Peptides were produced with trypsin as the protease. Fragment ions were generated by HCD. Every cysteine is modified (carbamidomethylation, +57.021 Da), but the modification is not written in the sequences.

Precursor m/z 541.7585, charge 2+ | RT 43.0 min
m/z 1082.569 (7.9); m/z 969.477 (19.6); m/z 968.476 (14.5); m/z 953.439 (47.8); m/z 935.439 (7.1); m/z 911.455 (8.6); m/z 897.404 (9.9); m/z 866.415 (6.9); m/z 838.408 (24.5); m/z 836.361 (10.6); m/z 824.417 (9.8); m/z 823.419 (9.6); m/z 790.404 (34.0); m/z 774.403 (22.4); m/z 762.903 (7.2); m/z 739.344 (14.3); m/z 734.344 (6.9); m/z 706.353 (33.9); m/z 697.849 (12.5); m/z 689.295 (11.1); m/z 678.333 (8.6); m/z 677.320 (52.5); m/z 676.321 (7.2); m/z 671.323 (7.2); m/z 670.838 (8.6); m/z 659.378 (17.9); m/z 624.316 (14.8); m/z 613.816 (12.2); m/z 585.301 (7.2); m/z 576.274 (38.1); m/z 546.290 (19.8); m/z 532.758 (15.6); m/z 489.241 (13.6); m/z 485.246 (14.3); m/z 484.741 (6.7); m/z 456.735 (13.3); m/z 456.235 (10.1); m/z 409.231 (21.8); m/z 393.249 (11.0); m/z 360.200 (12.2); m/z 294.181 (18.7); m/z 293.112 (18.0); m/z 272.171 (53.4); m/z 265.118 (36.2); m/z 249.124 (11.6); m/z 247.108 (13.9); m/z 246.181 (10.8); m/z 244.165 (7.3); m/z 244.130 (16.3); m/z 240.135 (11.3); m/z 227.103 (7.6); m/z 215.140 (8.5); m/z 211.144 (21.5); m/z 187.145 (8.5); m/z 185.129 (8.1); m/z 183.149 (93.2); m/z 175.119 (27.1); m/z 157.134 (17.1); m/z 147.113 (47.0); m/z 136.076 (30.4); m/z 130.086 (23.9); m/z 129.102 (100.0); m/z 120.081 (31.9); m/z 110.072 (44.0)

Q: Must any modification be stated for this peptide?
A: None to report.

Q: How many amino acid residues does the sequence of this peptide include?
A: Its length is 9 residues.

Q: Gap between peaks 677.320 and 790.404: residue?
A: The interval measures 113.084 and matches leucine or isoleucine (L/I), residue mass 113.084.

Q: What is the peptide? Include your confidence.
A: EYLTSEANR
Probability: 0.99

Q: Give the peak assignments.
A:
mz,ion
136.076,imm. Y
175.119,y1
265.118,a2
293.112,b2
360.200,y3
489.241,y4
532.758,precursor-H2O^2
576.274,y5
677.320,y6
790.404,y7

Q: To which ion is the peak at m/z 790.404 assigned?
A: At m/z 790.404 the ion is y7, which denotes the last 7 residues (LTSEANR), charge 1+.

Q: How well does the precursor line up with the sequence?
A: Compared with the calculated m/z (541.7593), the error amounts to -1.4 ppm.

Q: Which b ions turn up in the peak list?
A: b2.